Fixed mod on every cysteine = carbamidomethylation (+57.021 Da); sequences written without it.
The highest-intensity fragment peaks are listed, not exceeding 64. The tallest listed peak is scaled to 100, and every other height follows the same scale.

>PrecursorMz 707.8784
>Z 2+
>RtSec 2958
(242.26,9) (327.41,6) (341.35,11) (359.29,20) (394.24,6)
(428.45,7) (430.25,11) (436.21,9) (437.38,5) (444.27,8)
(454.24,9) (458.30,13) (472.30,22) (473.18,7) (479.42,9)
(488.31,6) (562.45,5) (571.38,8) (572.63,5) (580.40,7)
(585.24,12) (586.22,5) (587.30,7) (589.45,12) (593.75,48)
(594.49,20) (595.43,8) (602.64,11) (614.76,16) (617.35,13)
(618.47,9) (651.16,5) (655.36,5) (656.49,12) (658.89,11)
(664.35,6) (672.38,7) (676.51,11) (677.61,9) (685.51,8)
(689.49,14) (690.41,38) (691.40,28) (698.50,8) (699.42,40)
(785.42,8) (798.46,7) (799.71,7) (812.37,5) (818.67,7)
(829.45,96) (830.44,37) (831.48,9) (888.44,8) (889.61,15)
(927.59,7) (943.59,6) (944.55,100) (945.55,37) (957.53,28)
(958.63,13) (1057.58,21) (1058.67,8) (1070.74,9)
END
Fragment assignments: 430.25 a5, 458.30 b5, 479.42 y8^2+, 488.31 y4, 571.38 y10^2+, 614.76 y11^2+, 617.35 y5, 655.36 a7, 798.46 b8, 812.37 y7-NH3, 829.45 y7, 830.44 y7 isotope, 927.59 b9, 957.53 y8, 958.63 y8 isotope, 1070.74 y9
Putative IDs: {"VSSALKPDELAER": "secure, 99%"}
Modified residues: none; Formula: C60H103N17O22; Explained intensity: 29%; Backbone bonds with an ion: 7 of 12; Species: Myxococcus xanthus

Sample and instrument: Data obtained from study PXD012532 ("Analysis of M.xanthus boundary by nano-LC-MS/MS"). The material is from Myxococcus xanthus DK 1622. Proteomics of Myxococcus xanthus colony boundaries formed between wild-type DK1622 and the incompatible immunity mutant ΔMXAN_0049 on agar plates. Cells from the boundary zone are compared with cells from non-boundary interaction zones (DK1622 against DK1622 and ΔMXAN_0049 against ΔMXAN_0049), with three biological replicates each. Conditions of this sample: strain: DK1622; material: colony cells from interaction zone; medium: CTT agar (1.5%); pairing: wild type with wild type (non-boundary); genotype: wild type. The proteins were cleaved with trypsin. Spectra from LTQ Orbitrap Velos, fragmentation method CID. The fragment scans are low resolution (about ±0.5 m/z).